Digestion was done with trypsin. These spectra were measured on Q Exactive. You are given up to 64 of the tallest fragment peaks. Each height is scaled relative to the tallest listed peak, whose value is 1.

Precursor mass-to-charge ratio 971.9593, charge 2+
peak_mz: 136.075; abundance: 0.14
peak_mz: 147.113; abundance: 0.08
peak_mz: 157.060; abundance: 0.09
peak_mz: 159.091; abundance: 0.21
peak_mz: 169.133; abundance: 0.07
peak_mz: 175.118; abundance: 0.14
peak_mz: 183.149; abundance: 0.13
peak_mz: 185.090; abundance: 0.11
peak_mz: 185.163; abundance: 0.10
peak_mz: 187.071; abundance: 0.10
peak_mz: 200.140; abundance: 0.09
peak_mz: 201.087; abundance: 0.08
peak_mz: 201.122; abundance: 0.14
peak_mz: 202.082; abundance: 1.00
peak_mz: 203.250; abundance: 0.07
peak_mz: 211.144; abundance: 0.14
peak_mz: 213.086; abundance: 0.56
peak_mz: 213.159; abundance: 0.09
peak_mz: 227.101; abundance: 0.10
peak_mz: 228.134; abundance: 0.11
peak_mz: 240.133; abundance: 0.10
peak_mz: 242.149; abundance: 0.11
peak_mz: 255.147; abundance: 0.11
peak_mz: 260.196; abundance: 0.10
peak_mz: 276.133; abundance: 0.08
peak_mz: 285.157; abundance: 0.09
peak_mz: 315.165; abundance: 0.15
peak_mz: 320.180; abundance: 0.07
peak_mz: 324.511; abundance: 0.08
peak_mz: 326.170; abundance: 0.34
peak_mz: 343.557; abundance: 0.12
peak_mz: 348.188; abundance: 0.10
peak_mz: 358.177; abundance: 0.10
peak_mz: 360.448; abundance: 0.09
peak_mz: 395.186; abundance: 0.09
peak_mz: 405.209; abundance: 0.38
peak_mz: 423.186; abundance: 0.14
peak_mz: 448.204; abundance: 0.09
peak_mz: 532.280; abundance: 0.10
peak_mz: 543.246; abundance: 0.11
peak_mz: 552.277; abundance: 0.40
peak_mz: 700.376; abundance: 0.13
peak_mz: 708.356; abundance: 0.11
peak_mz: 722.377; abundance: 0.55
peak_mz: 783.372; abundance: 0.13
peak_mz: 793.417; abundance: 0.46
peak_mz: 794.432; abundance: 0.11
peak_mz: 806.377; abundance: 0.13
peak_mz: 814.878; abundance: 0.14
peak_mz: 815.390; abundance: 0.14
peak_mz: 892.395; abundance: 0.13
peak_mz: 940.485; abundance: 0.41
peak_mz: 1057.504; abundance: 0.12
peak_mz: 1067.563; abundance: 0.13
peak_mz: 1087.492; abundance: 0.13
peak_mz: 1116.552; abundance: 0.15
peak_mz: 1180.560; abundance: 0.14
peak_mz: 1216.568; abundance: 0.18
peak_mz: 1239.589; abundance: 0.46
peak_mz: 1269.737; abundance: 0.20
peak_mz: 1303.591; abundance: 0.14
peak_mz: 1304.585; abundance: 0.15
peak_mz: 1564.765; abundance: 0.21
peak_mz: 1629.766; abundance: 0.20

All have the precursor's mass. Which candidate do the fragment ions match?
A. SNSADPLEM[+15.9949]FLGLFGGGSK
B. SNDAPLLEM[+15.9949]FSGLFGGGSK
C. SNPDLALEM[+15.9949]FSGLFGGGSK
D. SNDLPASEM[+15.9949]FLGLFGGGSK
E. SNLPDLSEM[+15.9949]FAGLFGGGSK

E

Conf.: 0.90
Ions assigned: 147.113 is y1 | 348.188 is y4 | 405.209 is y5 | 552.277 is y6 | 722.377 is y8 | 793.417 is y9 | 940.485 is y10 | 1216.568 is y12 | 1303.591 is y13 | 814.878 is y16(2+) | 202.082 is b2 | 315.165 is b3 | 1239.589 is y13-64 | 1564.765 is y16-64 | 806.377 is y16-17(2+) | 395.186 is b4-17 | 242.149 is int(AGL) | 276.133 is int(FAG) | 326.170 is int(LPD) | 1304.585 is y13 iso1